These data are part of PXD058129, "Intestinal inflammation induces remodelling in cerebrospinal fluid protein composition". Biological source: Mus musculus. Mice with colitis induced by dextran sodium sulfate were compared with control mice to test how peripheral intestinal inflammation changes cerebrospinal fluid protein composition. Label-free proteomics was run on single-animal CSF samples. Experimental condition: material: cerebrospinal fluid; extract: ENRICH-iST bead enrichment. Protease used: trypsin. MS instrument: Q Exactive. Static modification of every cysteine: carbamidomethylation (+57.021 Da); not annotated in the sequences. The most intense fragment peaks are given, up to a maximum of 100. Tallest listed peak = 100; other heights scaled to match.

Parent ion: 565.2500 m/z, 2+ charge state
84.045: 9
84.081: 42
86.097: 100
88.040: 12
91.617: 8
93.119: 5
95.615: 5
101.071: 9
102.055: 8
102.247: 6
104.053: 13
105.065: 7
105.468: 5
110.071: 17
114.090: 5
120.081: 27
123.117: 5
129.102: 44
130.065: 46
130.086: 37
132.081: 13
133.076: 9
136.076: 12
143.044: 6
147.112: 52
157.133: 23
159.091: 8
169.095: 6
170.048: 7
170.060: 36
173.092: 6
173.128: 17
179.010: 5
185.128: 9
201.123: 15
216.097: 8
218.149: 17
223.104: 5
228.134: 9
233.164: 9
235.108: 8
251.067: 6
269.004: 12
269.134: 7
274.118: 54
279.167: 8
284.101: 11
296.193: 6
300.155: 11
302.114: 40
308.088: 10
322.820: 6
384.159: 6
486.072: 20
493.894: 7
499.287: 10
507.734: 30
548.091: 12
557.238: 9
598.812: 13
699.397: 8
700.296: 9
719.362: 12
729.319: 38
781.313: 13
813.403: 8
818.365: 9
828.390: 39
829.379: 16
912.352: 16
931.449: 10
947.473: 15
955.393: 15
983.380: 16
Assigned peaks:
- 84.045: imm Q-NH3
- 84.081: imm K-NH3
- 88.040: a1
- 101.071: imm Q
- 104.053: imm M
- 129.102: y1-H2O
- 130.086: y1-NH3
- 147.112: y1
- 159.091: imm W
- 201.123: y2-NH3
- 218.149: y2
- 274.118: a2
- 284.101: b2-H2O
- 302.114: b2
- 507.734: y8^2
- 729.319: y6
- 781.313: b6
- 828.390: y7
- 912.352: b7
- 955.393: a8
- 983.380: b8
Assignment: DWVQETMAK + a sodium ion in place of a proton (+21.982 Da) (site open)
Conf.: 90%
Organism: Mus musculus
Precursor neutral mass: 1128.485 Da